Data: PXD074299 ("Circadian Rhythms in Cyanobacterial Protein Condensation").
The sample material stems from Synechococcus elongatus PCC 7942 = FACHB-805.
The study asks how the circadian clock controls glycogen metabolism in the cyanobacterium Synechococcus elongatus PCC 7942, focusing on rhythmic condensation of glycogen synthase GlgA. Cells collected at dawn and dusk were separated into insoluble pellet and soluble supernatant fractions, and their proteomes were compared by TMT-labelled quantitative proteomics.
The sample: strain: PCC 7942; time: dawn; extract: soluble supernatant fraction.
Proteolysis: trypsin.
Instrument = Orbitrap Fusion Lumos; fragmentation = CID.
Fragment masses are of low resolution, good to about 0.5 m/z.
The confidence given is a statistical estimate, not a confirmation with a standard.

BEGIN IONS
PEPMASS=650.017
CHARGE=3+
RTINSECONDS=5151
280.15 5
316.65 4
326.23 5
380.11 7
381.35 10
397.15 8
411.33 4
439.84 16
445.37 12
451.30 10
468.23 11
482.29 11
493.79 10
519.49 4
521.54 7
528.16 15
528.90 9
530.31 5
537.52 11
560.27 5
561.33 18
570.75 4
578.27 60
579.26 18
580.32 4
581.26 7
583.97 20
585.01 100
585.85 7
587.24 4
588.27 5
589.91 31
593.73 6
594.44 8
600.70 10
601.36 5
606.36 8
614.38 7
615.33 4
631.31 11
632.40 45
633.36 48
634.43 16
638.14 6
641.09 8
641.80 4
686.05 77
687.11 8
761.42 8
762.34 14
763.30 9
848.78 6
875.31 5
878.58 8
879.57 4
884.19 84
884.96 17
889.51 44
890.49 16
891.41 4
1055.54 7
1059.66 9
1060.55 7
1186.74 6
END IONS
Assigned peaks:
578.27 → y_6
762.34 → y_8
1059.66 → y_11
561.33 → b_3
632.40 → b_4
761.42 → b_5
381.35 → b_5^2
889.51 → b_6
445.37 → b_6^2
493.79 → b_7^2
537.52 → b_8^2
1186.74 → b_9
686.05 → b_11^2
884.19 → b_16^2
560.27 → y_6-H2O
631.31 → y_7-H2O
614.38 → b_4-H2O
1055.54 → b_8-H2O
585.01 → b_9-H2O^2
579.26 → y_6 13C
763.30 → y_8 13C
890.49 → b_6 13C
1060.55 → y_11 13C
Call: [+229.1629]-ALFAEQPSLIAPGGNAY
Conf.: good
Molecular formula: C87[13C]4H139N20[15N]O26
Share of listed intensity explained: 61%
Cleavages seen: 9 of 16
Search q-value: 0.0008
Neutral mass: 1947.029 Da
Termini: one end was not made by the enzyme